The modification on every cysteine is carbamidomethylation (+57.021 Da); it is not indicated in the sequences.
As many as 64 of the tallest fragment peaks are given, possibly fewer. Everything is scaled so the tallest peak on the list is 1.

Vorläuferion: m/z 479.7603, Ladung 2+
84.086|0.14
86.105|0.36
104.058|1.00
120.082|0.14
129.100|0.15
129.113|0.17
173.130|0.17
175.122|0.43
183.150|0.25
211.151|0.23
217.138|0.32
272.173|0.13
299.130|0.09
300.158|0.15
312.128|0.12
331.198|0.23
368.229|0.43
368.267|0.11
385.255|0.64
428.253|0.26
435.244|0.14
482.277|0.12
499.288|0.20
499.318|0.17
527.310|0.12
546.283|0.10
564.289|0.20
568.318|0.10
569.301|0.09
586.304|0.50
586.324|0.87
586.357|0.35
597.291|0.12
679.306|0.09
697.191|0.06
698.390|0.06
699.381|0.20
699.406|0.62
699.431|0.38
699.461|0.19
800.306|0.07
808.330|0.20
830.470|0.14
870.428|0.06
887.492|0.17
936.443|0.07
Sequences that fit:
- AGMLSNPLR [0.99]
PTMs: none | Formula: C40H71N13O12S | Calculated mass: 957.5066 Da | Mass error: -0.6 ppm | Share of listed intensity explained: 36% | Backbone bonds with an ion: 6 of 8 | Source protein: Holliday junction branch migration complex subunit RuvB (ruvB, O25699) | Protein positions: 162-170 | Protein's organism: Helicobacter pylori | Residues whose order the peaks leave open: S5-N6, P7-L8
Fragment assignments:
84.086|0.14 (unknown)
86.105|0.36 (unknown)
104.058|1.00 (unknown)
120.082|0.14 (unknown)
129.100|0.15 (unknown)
129.113|0.17 (imm. R)
173.130|0.17 (unknown)
175.122|0.43 (y1)
183.150|0.25 (unknown)
211.151|0.23 (unknown)
217.138|0.32 (unknown)
272.173|0.13 (unknown)
299.130|0.09 (unknown)
300.158|0.15 (unknown)
312.128|0.12 (unknown)
331.198|0.23 (unknown)
368.229|0.43 (y3-NH3)
368.267|0.11 (unknown)
385.255|0.64 (y3)
428.253|0.26 (unknown)
435.244|0.14 (y8-H2O 2+)
482.277|0.12 (y4-NH3)
499.288|0.20 (unknown)
499.318|0.17 (unknown)
527.310|0.12 (unknown)
546.283|0.10 (unknown)
564.289|0.20 (unknown)
568.318|0.10 (y5-H2O)
569.301|0.09 (y5-NH3)
586.304|0.50 (unknown)
586.324|0.87 (y5)
586.357|0.35 (unknown)
597.291|0.12 (unknown)
679.306|0.09 (unknown)
697.191|0.06 (unknown)
698.390|0.06 (unknown)
699.381|0.20 (unknown)
699.406|0.62 (y6)
699.431|0.38 (unknown)
699.461|0.19 (unknown)
800.306|0.07 (unknown)
808.330|0.20 (unknown)
830.470|0.14 (y7)
870.428|0.06 (unknown)
887.492|0.17 (y8)
936.443|0.07 (unknown)

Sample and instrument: Proteolysis was carried out with trypsin.